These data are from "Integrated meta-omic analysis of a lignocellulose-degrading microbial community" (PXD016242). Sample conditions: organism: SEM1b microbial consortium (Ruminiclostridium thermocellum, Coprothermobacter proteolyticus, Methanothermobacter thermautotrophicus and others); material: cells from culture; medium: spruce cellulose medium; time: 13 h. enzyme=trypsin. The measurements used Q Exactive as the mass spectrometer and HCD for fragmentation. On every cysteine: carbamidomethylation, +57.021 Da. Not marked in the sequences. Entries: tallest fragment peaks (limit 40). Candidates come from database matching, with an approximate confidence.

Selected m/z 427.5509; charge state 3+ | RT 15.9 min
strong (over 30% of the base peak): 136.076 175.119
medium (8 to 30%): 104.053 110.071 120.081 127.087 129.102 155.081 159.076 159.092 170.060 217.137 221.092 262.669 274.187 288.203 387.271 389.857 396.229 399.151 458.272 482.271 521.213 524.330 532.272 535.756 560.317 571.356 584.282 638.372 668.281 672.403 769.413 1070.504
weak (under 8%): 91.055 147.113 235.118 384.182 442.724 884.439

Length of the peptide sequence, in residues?
Length: 11 residues.

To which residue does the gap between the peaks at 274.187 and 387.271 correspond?
A gap of 113.084 fits leucine or isoleucine (L/I), residue mass 113.084.

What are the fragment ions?
immonium M 104.053, immonium H 110.071, y1 175.119, y4^2 262.669, y2 274.187, y3 387.271, y10^3 389.857, int PGED 399.151, y7^2 442.724, y4 524.330, y9^2 535.756, y10^2 584.282, y5 638.372, y6 769.413, y7 884.439, y9 1070.504

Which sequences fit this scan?
  IPGEDMNHLVR - almost certain